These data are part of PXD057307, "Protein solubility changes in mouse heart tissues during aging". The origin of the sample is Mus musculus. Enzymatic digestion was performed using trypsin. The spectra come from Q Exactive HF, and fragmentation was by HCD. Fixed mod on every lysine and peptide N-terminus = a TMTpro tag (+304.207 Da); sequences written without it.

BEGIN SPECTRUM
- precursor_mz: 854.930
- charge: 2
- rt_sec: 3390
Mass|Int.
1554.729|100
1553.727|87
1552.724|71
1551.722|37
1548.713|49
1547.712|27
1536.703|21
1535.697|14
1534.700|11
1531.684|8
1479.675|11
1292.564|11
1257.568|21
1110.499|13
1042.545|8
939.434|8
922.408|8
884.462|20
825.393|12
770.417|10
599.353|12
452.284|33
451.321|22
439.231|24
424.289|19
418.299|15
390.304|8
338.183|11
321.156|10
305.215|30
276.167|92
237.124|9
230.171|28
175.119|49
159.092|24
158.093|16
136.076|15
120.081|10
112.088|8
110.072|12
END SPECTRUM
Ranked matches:
1. FFGNNWAETYR, near certain
Modified residues: only the fixed ones
Monoisotopic mass: 1707.8330 Da
Taxon: Mus musculus
Neutral mass: 1707.845 Da
Stretches of unproven order: G3-N4, W6-E8
Annotation:
y1+	175.12
b1+	452.28
intact tag	305.22
y3+	439.23
imm(W)	159.09
y10+	1257.57
b5+	884.46
a1+	424.29
y1-NH3+	158.09
imm(Y)	136.08
y9+	1110.50
y6+	825.39
b2+	599.35
y2+	338.18
y2-NH3+	321.16
b4+	770.42
imm(F)	120.08
imm(R-NH3)	112.09
y7-NH3+	922.41
y7+	939.43